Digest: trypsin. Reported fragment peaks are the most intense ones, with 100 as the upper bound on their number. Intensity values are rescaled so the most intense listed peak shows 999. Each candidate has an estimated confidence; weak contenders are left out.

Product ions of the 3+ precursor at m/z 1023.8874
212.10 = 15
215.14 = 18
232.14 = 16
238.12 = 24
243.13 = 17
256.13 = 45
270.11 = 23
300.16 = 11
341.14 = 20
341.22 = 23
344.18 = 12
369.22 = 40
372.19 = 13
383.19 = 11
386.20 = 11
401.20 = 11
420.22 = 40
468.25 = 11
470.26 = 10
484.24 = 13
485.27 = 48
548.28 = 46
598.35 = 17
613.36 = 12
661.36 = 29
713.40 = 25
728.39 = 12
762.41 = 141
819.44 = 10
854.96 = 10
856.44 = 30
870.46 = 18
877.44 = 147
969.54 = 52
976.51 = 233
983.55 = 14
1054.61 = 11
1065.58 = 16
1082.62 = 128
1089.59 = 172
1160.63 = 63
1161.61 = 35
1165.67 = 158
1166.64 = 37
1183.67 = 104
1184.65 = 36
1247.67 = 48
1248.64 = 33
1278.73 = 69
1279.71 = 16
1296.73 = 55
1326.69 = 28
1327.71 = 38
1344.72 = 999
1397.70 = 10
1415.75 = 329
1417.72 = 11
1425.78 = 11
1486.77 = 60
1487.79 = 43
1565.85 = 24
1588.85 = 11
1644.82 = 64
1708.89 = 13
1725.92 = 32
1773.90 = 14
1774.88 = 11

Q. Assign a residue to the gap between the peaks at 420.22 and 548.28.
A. Observed difference: 128.06. Matching residue: glutamine (Q). Residue mass: 128.06.

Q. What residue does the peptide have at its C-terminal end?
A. Arginine (R)

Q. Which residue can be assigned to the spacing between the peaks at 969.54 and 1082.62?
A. A gap of 113.08 fits leucine or isoleucine (L/I), residue mass 113.08.

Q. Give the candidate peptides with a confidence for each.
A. VSANLKDQLLTIEGTAAPSAIVDTIQSTGR
ID confidence: confident
Also possible: -

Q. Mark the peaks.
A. 232.14 (y2) | 420.22 (y4) | 548.28 (y5) | 661.36 (y6) | 762.41 (y7) | 877.44 (y8) | 976.51 (y9) | 1089.59 (y10) | 1160.63 (y11) | 1247.67 (y12) | 1344.72 (y13) | 1415.75 (y14) | 1486.77 (y15) | 1773.90 (y18) | 372.19 (b4) | 485.27 (b5) | 613.36 (b6) | 728.39 (b7) | 856.44 (b8) | 969.54 (b9) | 1082.62 (b10) | 1183.67 (b11) | 1425.78 (b13) | 713.40 (b13(2+)) | 1725.92 (b17) | 1326.69 (y13-H2O) | 1065.58 (b10-NH3) | 1165.67 (b11-H2O) | 1166.64 (b11-NH3) | 1278.73 (b12-H2O) | 1279.71 (b12-NH3) | 1565.85 (b15-H2O) | 819.44 (b16-NH3(2+)) | 1708.89 (b17-NH3) | 854.96 (b17-NH3(2+)) | 215.14 (int LT) | 238.12 (int APS-H2O) | 243.13 (int IE) | 256.13 (int APS) | 300.16 (int IEG) | 344.18 (int TIE) | 369.22 (int PSAI) | 386.20 (int SANL) | 401.20 (int TIEG) | 470.26 (int DQLL)

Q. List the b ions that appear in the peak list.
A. b4, b5, b6, b7, b8, b9, b10, b11, b13 and b17.

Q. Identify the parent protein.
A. Superoxide dismutase 1 copper chaperone (SMACR_02125, A0A8S8ZUX1), residues 95 to 124.

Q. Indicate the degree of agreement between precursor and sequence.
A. Calculated m/z: 1023.8857; error: +1.6 ppm.

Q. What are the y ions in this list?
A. y2, y4, y5, y6, y7, y8, y9, y10, y11, y12, y13, y14, y15 and y18.